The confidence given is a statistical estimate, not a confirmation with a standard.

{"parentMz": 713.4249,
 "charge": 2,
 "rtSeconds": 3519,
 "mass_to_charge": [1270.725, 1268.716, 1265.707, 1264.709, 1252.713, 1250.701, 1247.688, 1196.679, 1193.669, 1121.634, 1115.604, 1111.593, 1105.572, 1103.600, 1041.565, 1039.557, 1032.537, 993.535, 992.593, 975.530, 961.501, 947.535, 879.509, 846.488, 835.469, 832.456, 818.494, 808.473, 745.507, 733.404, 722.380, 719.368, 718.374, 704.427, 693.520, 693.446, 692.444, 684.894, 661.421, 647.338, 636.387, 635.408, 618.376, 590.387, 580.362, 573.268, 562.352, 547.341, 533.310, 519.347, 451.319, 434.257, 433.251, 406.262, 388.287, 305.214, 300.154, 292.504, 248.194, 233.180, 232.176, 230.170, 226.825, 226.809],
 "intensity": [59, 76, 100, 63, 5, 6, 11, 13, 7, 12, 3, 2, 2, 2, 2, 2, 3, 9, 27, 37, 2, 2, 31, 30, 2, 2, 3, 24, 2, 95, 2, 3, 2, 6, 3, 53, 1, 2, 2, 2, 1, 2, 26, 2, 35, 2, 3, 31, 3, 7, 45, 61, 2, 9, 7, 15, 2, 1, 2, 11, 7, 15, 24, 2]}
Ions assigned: {"y1": 451.32, "y2": 580.36, "y3": 693.45, "y4": 808.47, "y5": 879.51, "y6": 992.59, "b1": 434.26, "b2": 547.34, "b3": 618.38, "b4": 733.40, "b5": 846.49, "b6": 975.53, "y2-H2O": 562.35, "a1": 406.26, "a2": 519.35, "a3": 590.39, "a5": 818.49, "a6": 947.54, "internal IAD": 300.15, "whole tag": 305.21}
What it could be:
  [TMTpro]-EIADIEK[TMTpro] (0.50)
  [TMTpro]-EIADLEK[TMTpro] (0.50)
Leucine and isoleucine cannot be told apart here.
Observed mass: 1424.835 Da

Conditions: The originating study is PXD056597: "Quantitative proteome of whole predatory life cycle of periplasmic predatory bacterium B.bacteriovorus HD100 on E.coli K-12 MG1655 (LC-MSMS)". Material from Bdellovibrio bacteriovorus HD100 was analysed. Conditions of this sample: strain: HD100 and K-12 MG1655; material: cell pellet; genotype: wild type; medium: Ca/HEPES buffer. The proteins underwent trypsin digestion. The instrument in this experiment was Orbitrap Fusion Lumos.